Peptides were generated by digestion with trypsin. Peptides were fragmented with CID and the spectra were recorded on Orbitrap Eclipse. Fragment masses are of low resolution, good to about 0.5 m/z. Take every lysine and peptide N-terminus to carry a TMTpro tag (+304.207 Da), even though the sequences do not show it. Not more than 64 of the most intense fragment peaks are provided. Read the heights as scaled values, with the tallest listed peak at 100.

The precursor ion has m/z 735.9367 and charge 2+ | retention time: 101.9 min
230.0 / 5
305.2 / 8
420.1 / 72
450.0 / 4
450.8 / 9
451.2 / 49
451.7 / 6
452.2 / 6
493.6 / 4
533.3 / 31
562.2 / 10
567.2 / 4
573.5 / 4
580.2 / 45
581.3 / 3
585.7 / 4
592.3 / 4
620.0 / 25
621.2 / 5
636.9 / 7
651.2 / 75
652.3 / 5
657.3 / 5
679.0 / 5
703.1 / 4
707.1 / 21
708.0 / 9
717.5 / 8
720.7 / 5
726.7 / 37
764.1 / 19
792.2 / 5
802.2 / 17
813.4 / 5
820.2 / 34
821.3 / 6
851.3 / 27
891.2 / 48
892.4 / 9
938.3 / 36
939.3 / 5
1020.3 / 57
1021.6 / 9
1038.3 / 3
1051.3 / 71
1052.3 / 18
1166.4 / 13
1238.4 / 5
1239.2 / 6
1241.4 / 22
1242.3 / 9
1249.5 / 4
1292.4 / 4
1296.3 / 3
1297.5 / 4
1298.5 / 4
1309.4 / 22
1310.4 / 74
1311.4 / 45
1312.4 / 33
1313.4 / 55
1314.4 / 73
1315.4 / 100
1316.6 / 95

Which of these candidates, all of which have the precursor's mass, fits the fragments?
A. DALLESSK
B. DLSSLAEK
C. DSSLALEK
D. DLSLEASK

Option B: DLSSLAEK. Totals of matched b and y ions: 5 for A, 14 for B, 8 for C and 8 for D.

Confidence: 0.99
What each peak is:
m/z 420.1: b(1)
m/z 451.2: y(1)
m/z 533.3: b(2)
m/z 562.2: y(2)-H2O
m/z 580.2: y(2)
m/z 581.3: y(2)+i
m/z 592.3: a(3)
m/z 620.0: b(3)
m/z 621.2: b(3)+i
m/z 651.2: y(3)
m/z 652.3: y(3)+i
m/z 707.1: b(4)
m/z 708.0: b(4)+i
m/z 726.7: precursor-H2O^2
m/z 764.1: y(4)
m/z 792.2: a(5)
m/z 802.2: b(5)-H2O
m/z 820.2: b(5)
m/z 821.3: b(5)+i
m/z 851.3: y(5)
m/z 891.2: b(6)
m/z 892.4: b(6)+i
m/z 938.3: y(6)
m/z 939.3: y(6)+i
m/z 1020.3: b(7)
m/z 1051.3: y(7)
m/z 1052.3: y(7)+i